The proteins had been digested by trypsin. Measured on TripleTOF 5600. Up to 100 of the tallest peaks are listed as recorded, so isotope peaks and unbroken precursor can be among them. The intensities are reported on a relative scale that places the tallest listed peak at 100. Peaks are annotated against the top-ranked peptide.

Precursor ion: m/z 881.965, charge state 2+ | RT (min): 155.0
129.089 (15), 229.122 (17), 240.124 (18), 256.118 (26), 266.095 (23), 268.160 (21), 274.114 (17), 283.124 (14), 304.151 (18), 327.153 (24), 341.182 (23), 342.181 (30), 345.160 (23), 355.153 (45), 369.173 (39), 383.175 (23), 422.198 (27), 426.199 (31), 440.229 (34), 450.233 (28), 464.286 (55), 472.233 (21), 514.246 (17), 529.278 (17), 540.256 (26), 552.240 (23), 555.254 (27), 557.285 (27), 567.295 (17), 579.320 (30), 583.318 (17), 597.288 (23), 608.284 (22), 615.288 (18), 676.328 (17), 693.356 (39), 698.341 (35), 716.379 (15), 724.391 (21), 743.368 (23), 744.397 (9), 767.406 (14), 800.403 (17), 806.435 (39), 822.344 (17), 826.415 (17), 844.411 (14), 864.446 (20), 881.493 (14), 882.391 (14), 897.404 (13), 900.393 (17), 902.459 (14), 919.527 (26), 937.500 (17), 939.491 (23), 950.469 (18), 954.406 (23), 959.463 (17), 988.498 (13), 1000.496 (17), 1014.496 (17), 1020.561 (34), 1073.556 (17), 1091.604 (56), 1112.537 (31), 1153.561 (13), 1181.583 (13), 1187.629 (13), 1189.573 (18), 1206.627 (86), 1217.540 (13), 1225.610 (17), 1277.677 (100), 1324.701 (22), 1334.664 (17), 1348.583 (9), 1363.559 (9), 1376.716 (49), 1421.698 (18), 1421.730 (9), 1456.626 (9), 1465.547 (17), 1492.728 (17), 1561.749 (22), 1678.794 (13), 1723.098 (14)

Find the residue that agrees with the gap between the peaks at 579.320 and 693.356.
Delta = 114.036; match: asparagine (N) (residue mass 114.043).

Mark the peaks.
  464.286 y4
  579.320 y5 +D
  693.356 y6 +N
  806.435 y7 +L
  919.527 y8 +L
  1020.561 y9 +T
  1091.604 y10 +A
  1206.627 y11 +D
  1277.677 y12 +A
  1376.716 y13 +V
  229.122 b2 +LD
  557.285 b6
  743.368 b8 +DA
  844.411 b9 +T
  676.328 y6-17
  369.173 b4-18
  939.491 b10-18

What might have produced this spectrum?
- LDGTVADATLLNDGFLK | firm, 99%

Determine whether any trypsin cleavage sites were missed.
It has none.

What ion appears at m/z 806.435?
m/z 806.435 is assigned as y7, that is, the last 7 residues (LNDGFLK), charge 1+.